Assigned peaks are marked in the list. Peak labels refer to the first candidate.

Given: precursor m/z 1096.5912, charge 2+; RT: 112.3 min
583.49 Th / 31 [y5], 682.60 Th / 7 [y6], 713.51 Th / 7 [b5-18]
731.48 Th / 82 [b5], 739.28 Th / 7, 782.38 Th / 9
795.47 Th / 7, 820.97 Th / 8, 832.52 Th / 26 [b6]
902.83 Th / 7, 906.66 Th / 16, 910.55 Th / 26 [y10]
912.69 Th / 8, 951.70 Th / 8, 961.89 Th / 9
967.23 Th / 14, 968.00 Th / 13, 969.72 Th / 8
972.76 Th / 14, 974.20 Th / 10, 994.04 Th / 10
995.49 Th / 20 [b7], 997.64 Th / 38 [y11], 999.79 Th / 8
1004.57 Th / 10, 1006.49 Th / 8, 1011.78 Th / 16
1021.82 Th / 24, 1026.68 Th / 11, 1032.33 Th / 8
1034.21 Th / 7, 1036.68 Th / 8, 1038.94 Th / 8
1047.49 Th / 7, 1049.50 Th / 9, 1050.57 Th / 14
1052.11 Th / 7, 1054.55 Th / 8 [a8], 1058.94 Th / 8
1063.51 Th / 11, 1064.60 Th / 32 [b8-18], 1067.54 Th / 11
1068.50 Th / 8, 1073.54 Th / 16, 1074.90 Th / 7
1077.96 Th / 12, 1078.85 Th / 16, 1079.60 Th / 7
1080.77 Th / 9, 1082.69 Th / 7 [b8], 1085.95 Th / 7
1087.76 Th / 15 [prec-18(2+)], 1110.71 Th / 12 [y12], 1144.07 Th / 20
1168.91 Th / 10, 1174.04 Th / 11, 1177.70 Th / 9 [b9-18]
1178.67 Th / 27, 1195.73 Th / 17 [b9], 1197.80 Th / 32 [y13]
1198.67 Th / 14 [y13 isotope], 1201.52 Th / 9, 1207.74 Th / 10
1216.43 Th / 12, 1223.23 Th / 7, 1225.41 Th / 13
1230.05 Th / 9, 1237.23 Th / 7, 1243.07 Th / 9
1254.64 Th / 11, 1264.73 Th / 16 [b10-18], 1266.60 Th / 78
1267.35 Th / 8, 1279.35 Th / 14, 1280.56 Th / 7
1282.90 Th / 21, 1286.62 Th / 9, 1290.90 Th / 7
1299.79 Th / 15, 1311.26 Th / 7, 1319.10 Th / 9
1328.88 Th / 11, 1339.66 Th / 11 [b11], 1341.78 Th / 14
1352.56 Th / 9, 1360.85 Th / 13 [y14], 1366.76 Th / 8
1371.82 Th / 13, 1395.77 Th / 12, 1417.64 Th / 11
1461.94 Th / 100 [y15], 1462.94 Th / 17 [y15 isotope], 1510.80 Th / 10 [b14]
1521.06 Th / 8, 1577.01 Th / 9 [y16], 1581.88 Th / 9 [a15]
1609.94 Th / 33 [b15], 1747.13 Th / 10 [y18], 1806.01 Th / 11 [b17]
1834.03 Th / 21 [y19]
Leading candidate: [TMT6plex]-ESGLDTYSLSGGGGVPVLVR
Est. probability: 0.99
Modifications: a TMT 6/10/11-plex tag on the N-terminus; Formula: C93[13C]4H159N24[15N]O32; Monoisotopic mass: 2191.1688 Da; Explained intensity: 44%; Backbone bonds with an ion: 13 of 19; Species: Mus musculus; Specificity: one end was not made by the enzyme; Residues the ladder does not order: G3-L4, P16-V17, L18-R20

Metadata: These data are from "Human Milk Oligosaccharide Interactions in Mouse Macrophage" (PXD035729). Biological source: Mus musculus. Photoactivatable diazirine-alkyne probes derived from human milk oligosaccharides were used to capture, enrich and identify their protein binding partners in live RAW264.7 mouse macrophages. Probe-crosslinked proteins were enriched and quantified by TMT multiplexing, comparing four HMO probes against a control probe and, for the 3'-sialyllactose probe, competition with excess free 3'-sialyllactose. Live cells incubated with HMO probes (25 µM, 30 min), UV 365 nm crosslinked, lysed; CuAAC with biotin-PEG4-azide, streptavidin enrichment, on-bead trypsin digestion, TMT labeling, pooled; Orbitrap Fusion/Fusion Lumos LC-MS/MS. Experimental condition: strain: RAW 264.7; material: macrophage cells; extract: streptavidin enrichment of probe-crosslinked proteins. Digestion enzyme: trypsin. Fragmentation method: CID. The fragment scans are low resolution (about ±0.5 m/z).